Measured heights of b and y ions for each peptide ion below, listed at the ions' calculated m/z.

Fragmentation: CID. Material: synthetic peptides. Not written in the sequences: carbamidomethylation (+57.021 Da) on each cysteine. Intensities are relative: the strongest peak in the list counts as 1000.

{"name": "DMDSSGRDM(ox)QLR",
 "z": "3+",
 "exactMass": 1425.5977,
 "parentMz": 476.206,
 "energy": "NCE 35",
 "peaks": [[175.119, 6, "y1+"], [247.075, 84, "b2+"], [282.152, 3, "y4++"], [288.203, 2, "y2+"], [339.666, 1, "y5++"], [362.102, 39, "b3+"], [375.148, 5, "b7++"], [416.262, 4, "y3+"], [417.716, 5, "y6++"], [446.227, 59, "y7++"], [449.134, 21, "b4+"], [489.743, 65, "y8++"], [506.179, 2, "b9++"], [533.259, 153, "y9++"], [536.166, 8, "b5+"], [563.297, 3, "y4+"], [570.208, 2, "b10++"], [590.772, 1000, "y10++"], [593.187, 6, "b6+"], [626.750, 6, "b11++"], [656.293, 5, "y11++"], [678.324, 5, "y5+"], [749.288, 1, "b7+"]]}

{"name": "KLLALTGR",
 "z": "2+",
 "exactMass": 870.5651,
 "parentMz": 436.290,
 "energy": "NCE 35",
 "peaks": [[175.119, 18, "y1+"], [232.140, 22, "y2+"], [242.186, 89, "b2+"], [270.199, 1, "b5++"], [315.700, 14, "y6++"], [320.723, 3, "b6++"], [333.188, 115, "y3+"], [349.234, 19, "b7++"], [355.270, 78, "b3+"], [372.242, 2, "y7++"], [426.307, 72, "b4+"], [446.272, 184, "y4+"], [517.309, 380, "y5+"], [539.392, 68, "b5+"], [630.393, 1000, "y6+"], [640.439, 20, "b6+"], [697.461, 8, "b7+"], [743.477, 706, "y7+"]]}

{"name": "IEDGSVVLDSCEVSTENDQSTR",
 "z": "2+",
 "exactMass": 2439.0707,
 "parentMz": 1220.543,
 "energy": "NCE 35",
 "peaks": [[358.161, 15, "b3+"], [363.199, 21, "y3+"], [415.182, 7, "b4+"], [491.257, 72, "y4+"], [502.214, 7, "b5+"], [601.283, 32, "b6+"], [606.284, 42, "y5+"], [633.284, 7, "y11++"], [700.351, 107, "b7+"], [713.299, 15, "y12++"], [720.327, 189, "y6+"], [756.815, 8, "y13++"], [813.435, 60, "b8+"], [814.329, 18, "y14++"], [849.370, 158, "y7+"], [920.405, 16, "y16++"], [928.462, 102, "b9+"], [950.417, 273, "y8+"], [969.939, 12, "y17++"], [1013.455, 4, "y18++"], [1015.494, 36, "b10+"], [1037.449, 1000, "y9+"], [1041.966, 46, "y19++"], [1099.479, 47, "y20++"], [1136.518, 200, "y10+"], [1164.001, 20, "y21++"], [1175.525, 39, "b11+"], [1265.560, 142, "y11+"], [1304.568, 76, "b12+"], [1403.636, 236, "b13+"], [1425.591, 145, "y12+"], [1490.668, 44, "b14+"], [1512.623, 387, "y13+"], [1591.716, 21, "b15+"], [1627.650, 499, "y14+"], [1720.758, 46, "b16+"], [1740.734, 459, "y15+"], [1834.801, 27, "b17+"], [1839.802, 267, "y16+"], [1938.871, 35, "y17+"], [1949.828, 48, "b18+"]]}

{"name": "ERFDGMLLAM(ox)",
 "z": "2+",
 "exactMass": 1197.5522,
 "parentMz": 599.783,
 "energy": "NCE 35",
 "peaks": [[166.053, 1, "y1+"], [237.090, 545, "y2+"], [286.151, 30, "b2+"], [303.138, 3, "b5++"], [350.174, 367, "y3+"], [425.200, 14, "b7++"], [433.219, 25, "b3+"], [463.258, 352, "y4+"], [481.742, 91, "b8++"], [517.260, 136, "b9++"], [535.262, 21, "y9++"], [548.246, 84, "b4+"], [605.268, 10, "b5+"], [651.320, 52, "y6+"], [736.308, 337, "b6+"], [766.347, 22, "y7+"], [849.392, 574, "b7+"], [913.416, 38, "y8+"], [962.476, 1000, "b8+"], [1033.514, 824, "b9+"], [1069.517, 1, "y9+"]]}

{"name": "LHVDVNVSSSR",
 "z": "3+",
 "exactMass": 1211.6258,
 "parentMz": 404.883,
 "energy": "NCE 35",
 "peaks": [[175.095, 18, "y3++"], [175.119, 18, "y1+"], [218.611, 73, "y4++"], [233.126, 1, "b4++"], [251.150, 20, "b2+"], [262.151, 40, "y2+"], [268.145, 108, "y5++"], [282.661, 5, "b5++"], [325.167, 27, "y6++"], [339.682, 184, "b6++"], [349.183, 383, "y3+"], [350.219, 53, "b3+"], [389.216, 868, "b7++"], [432.215, 5, "y8++"], [432.732, 286, "b8++"], [436.215, 1000, "y4+"], [465.246, 30, "b4+"], [476.248, 12, "b9++"], [481.749, 11, "y9++"], [519.764, 2, "b10++"], [535.283, 115, "y5+"], [550.278, 1, "y10++"], [564.314, 60, "b5+"], [649.326, 1, "y6+"], [678.357, 380, "b6+"], [748.395, 5, "y7+"], [777.425, 55, "b7+"], [864.457, 1, "b8+"]]}

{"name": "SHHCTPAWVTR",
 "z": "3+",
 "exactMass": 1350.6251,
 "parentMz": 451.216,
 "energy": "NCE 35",
 "peaks": [[175.119, 61, "y1+"], [188.121, 8, "y3++"], [225.098, 59, "b2+"], [261.598, 12, "b4++"], [276.167, 114, "y2+"], [281.161, 69, "y4++"], [312.121, 138, "b5++"], [360.648, 40, "b6++"], [362.157, 28, "b3+"], [365.206, 404, "y6++"], [375.235, 169, "y3+"], [396.166, 239, "b7++"], [489.206, 183, "b8++"], [495.745, 45, "y8++"], [522.188, 29, "b4+"], [561.314, 226, "y4+"], [564.274, 1000, "y9++"], [589.264, 21, "b10++"], [623.235, 127, "b5+"], [632.352, 65, "y5+"], [720.288, 3, "b6+"], [729.404, 133, "y6+"], [791.325, 44, "b7+"], [830.452, 5, "y7+"], [977.405, 1, "b8+"], [990.483, 1, "y8+"], [1076.473, 1, "b9+"]]}